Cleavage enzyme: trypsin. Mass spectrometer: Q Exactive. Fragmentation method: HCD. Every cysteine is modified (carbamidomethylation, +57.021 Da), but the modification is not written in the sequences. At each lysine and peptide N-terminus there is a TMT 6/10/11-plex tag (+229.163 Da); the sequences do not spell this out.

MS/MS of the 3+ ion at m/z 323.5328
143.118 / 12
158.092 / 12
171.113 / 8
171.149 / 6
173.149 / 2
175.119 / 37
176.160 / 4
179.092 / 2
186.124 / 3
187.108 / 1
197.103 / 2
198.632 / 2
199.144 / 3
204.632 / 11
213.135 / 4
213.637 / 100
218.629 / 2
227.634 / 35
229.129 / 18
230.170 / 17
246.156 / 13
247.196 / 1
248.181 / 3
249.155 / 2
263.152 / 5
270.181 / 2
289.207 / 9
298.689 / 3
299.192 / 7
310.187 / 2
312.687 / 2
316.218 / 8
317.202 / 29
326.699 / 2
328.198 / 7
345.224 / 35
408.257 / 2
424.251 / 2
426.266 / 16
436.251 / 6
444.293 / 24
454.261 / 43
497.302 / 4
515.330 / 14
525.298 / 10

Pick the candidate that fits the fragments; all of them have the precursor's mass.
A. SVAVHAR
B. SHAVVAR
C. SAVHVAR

SHAVVAR (B).

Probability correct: 0.99
Fragment ions:
143.118	int(AV-CO)
158.092	y(1)-NH3
171.113	int(AV)
171.149	int(VV-CO)
175.119	y(1)
199.144	int(VV)
218.629	b(2)-H2O++
227.634	b(2)++
229.129	y(2)-NH3
230.170	intact tag
246.156	y(2)
263.152	b(3)++
270.181	int(AVV)
289.207	a(1)
312.687	b(4)++
317.202	b(1)
326.699	y(6)++
328.198	y(3)-NH3
345.224	y(3)
426.266	a(2)
436.251	b(2)-H2O
444.293	y(4)
454.261	b(2)
497.302	a(3)
515.330	y(5)
525.298	b(3)